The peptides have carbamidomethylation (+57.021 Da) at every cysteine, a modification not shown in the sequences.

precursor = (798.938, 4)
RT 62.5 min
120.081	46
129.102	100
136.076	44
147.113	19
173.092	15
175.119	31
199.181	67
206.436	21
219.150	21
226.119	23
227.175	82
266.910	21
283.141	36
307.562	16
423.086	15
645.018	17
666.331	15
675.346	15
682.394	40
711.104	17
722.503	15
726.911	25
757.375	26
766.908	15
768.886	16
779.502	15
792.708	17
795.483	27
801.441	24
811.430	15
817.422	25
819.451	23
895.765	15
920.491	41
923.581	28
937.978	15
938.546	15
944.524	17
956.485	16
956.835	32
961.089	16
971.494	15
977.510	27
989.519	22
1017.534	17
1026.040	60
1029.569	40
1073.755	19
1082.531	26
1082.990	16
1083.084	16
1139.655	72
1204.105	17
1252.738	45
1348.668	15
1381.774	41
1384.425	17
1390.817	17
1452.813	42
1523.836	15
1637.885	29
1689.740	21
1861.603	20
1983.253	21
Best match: LLVFANKQDLPNAMNAAEITDKLGLHSLR
Confidence in the match: 0.99
Close rivals: none
Mods: none
Calculated monoisotopic mass: 3191.7125 Da
Explained intensity: 51%
Precursor neutral mass: 3191.723 Da
Order taken from the database: F4-K7, Q8-D9, A13-M14, T20-D21, G24-L28
Fragment ions:
120.081	46 (imm(F))
129.102	100 (unassigned)
136.076	44 (unassigned)
147.113	19 (unassigned)
173.092	15 (unassigned)
175.119	31 (y1)
199.181	67 (a2)
206.436	21 (unassigned)
219.150	21 (unassigned)
226.119	23 (unassigned)
227.175	82 (b2)
266.910	21 (unassigned)
283.141	36 (internal PNA)
307.562	16 (unassigned)
423.086	15 (unassigned)
645.018	17 (unassigned)
666.331	15 (unassigned)
675.346	15 (unassigned)
682.394	40 (y6)
711.104	17 (unassigned)
722.503	15 (unassigned)
726.911	25 (y13(2+))
757.375	26 (unassigned)
766.908	15 (unassigned)
768.886	16 (unassigned)
779.502	15 (unassigned)
792.708	17 (unassigned)
795.483	27 (y7)
801.441	24 (unassigned)
811.430	15 (unassigned)
817.422	25 (unassigned)
819.451	23 (y15(2+))
895.765	15 (unassigned)
920.491	41 (y17(2+))
923.581	28 (y8)
937.978	15 (unassigned)
938.546	15 (unassigned)
944.524	17 (unassigned)
956.485	16 (y26(3+))
956.835	32 (unassigned)
961.089	16 (unassigned)
971.494	15 (unassigned)
977.510	27 (y18(2+))
989.519	22 (y27(3+))
1017.534	17 (y19-NH3(2+))
1026.040	60 (y19(2+))
1029.569	40 (b9)
1073.755	19 (unassigned)
1082.531	26 (unassigned)
1082.990	16 (unassigned)
1083.084	16 (unassigned)
1139.655	72 (y10)
1204.105	17 (y22(2+))
1252.738	45 (y11)
1348.668	15 (unassigned)
1381.774	41 (y12)
1384.425	17 (unassigned)
1390.817	17 (unassigned)
1452.813	42 (y13)
1523.836	15 (y14)
1637.885	29 (y15)
1689.740	21 (unassigned)
1861.603	20 (unassigned)
1983.253	21 (unassigned)

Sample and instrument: The sample was taken from Homo sapiens. Sample conditions: clinical group: histologically normal; time: adult; material: natural killer cells; extract: basic reversed-phase peptide fractionation; method: basic reversed-phase fractionation, LTQ Orbitrap Elite; fraction: 03. These are HCD spectra.